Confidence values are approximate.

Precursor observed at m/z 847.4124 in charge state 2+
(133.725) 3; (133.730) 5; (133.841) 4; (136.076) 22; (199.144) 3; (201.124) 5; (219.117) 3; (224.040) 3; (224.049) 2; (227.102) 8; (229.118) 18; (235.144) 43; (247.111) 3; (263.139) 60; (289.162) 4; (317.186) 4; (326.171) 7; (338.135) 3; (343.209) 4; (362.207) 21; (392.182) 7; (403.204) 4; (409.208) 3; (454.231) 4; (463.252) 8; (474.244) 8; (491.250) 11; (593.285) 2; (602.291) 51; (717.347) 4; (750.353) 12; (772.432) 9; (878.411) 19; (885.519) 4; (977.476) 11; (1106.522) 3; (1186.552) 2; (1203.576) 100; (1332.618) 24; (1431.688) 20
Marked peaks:
289.162 → y3 +GGR
403.204 → y4 +N
474.244 → y5 +A
750.353 → y7 +FE
878.411 → y8 +Q
977.476 → y9 +V
1106.522 → y10 +E
1203.576 → y11 +P
602.291 → y11^2
1332.618 → y12 +E
1431.688 → y13 +V
263.139 → b2 +YV
362.207 → b3 +V
491.250 → b4 +E
717.347 → b6 +PE
1186.552 → y11-17
593.285 → y11-18^2
235.144 → a2
463.252 → a4
199.144 → internal-VV
201.124 → internal-VE-28
227.102 → internal-EP
229.118 → internal-VE
326.171 → internal-VEP
454.231 → internal-PEVQ
136.076 → imm Y
Assignment: YVVEPEVQFEANGGR
Estimated probability: 99%
Other candidates: none found
Modified residues: none; Chemical formula: C75H112N20O25; Theoretical neutral mass: 1692.8107 Da; Precursor error: -0.3 ppm; Intensity explained: 89%; Backbone bonds with an ion: 10 of 14; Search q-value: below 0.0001; Protein: UDP-glucose:glycoprotein glucosyltransferase (Uggt, Q09332); Species: Drosophila melanogaster; Precursor neutral mass: 1692.810 Da; Order not shown by the fragments: Y1-V2, F9-E10, G13-R15

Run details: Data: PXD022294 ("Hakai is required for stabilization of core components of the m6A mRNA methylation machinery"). The sample was prepared from Drosophila melanogaster. The digest was prepared with trypsin. Acquired on Q Exactive Plus with HCD.